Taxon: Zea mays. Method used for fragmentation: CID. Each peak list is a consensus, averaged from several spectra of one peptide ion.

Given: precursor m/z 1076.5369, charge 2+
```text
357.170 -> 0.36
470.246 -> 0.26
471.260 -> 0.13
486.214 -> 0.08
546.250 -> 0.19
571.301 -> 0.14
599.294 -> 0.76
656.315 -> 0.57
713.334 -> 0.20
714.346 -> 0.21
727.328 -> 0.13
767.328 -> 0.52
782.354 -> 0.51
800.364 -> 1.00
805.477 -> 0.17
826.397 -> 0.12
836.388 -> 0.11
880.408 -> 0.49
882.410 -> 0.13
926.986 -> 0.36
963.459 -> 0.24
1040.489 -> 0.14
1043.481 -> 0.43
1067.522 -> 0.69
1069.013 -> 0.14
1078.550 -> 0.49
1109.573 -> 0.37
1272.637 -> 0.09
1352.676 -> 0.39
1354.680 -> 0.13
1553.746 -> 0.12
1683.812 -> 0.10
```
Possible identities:
* VQELEGGSPLVYLC[Carbamidomethyl]METVK	99%
Modifications: carbamidomethylation on C14
Elemental formula: C94H154N22O31S2
Share of listed intensity explained: 71%
Bond coverage: 9 of 18
Residues the ladder does not order: V1-E3, P9-V11, C14-K19
Annotation:
mz,ion
767.328,y_6
880.408,y_7
1043.481,y_8
1352.676,y_11
1553.746,y_14
357.170,b_3
470.246,b_4
599.294,b_5
656.315,b_6
713.334,b_7
800.364,b_8
1109.573,b_11
1272.637,b_12
782.354,b_8-H2O
571.301,a_5
1067.522,prec-H2O^2